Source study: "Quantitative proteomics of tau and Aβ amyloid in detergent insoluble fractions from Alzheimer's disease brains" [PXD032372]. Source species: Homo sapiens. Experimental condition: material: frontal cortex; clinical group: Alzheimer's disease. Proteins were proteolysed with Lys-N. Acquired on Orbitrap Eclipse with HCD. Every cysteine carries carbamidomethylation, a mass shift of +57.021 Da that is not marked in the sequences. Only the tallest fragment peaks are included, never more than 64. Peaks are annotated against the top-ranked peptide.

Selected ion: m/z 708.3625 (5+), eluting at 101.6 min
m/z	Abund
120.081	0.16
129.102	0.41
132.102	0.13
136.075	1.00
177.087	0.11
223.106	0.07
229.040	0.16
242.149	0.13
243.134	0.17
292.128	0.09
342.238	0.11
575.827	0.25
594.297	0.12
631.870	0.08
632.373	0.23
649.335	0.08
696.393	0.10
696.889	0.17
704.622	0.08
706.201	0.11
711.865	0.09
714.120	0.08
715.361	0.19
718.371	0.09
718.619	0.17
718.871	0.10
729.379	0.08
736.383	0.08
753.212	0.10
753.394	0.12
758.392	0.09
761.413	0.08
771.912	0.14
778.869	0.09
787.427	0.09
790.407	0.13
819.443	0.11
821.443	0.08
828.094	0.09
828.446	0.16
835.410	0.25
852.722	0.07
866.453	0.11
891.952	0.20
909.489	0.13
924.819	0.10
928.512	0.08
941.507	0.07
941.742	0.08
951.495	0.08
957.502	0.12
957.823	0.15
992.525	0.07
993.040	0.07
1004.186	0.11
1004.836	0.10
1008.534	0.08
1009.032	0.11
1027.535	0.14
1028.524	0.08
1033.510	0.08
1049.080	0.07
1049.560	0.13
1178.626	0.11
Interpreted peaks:
m/z 136.075: immonium Y
m/z 715.361: b(12)++
m/z 243.134: y(2)-NH3
m/z 828.446: b(14)++
m/z 771.912: b(13)++
m/z 242.149: y(2)-H2O
m/z 132.102: y(1)
m/z 957.502: b(26)+++
m/z 594.297: b(10)++
m/z 819.443: b(14)-H2O++
m/z 992.525: b(17)++
m/z 1049.080: b(18)++
Rank 1: KERVDELTTDLEILKAEIEEKGSDGAASSYQL [0.90]
Chemical formula: C151H249N39O58
Monoisotopic mass: 3536.7734 Da
Precursor mass error: +0.8 ppm
Intensity explained: 28%
Cleavages seen: 8 of 31
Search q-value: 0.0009
Organism: Homo sapiens
Stretches of unproven order: K1-D10, L11-E12, K15-E17, E19-A26, A27-Q31